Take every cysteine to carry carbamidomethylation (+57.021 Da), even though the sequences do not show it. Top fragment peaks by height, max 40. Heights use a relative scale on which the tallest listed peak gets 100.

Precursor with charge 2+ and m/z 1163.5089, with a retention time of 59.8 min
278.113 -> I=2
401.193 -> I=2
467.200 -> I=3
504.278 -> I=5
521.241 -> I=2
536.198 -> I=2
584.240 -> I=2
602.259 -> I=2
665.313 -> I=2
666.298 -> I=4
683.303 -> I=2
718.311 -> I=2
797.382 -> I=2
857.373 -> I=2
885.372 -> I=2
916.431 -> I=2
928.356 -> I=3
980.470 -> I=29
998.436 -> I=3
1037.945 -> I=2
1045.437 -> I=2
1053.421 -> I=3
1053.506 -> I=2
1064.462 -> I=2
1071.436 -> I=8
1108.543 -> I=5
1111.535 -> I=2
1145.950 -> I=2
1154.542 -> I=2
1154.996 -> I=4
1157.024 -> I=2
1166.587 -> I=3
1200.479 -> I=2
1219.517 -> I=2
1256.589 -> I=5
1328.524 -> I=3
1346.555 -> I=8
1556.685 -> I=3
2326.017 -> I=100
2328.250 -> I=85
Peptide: VTMSTYSDGEFQPSYEESIR
Match confidence: highly likely
Calculated monoisotopic mass: 2325.0107 Da
Precursor mass error: -3.2 ppm
Explained intensity: 56%
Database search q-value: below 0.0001
Precursor neutral mass: 2325.003 Da
Order taken from the database: V1-Y6, G9-E10, P13-E16, E17-R20
Explained peaks: {"y4": 504.278, "y8": 980.470, "y9": 1108.543, "y13": 1556.685, "b6": 683.303, "b8": 885.372, "b10": 1071.436, "b12": 1346.555, "b4-H2O": 401.193, "b10-H2O": 1053.421, "b11-H2O": 1200.479, "b12-H2O": 1328.524, "a8": 857.373, "precursor-NH3++": 1154.996, "precursor": 2326.017}

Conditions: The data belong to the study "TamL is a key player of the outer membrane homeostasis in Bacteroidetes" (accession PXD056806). The sample is from Flavobacterium johnsoniae. Proteolysis: trypsin. Measured on timsTOF Pro.